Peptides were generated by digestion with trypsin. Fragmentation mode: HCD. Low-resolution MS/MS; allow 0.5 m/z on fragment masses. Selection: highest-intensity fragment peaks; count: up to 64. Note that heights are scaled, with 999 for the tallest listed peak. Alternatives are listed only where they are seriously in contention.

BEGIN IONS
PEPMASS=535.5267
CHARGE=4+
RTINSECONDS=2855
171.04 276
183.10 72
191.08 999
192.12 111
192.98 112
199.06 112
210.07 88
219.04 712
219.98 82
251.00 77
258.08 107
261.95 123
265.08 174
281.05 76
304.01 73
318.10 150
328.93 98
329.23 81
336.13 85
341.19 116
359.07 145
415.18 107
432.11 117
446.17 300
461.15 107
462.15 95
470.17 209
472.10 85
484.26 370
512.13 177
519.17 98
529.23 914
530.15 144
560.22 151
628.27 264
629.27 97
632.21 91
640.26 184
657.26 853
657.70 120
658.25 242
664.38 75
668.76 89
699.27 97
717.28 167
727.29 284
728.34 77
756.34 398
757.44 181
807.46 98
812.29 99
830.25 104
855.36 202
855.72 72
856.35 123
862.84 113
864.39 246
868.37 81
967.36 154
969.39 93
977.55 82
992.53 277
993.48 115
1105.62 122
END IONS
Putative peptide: AFVPTC(+57.02)TEQIHVVPPC(+57.02)RK [firm, 99%]
Mods: carbamidomethylation on C6 and carbamidomethylation on C16 | Calculated monoisotopic mass: 2138.0765 Da | Intensity explained: 43% | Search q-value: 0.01 | Observed mass: 2138.078 Da | Residues the ladder does not order: A1-F2, C6-Q9, P15-K18
Fragment ions: a2 191.08 | y5 657.26 | b2 219.04 | y6 756.34 | y3-NH3 446.17 | y8 992.53 | y7 855.36 | y5-NH3 640.26 | y6 M+1 757.44 | y4 560.22 | b3 318.10 | y9 1105.62 | y8 M+1 993.48 | y14 2+ 862.84 | b4 415.18 | y13 2+ 812.29 | y5 2+ 329.23 | y4 2+ 281.05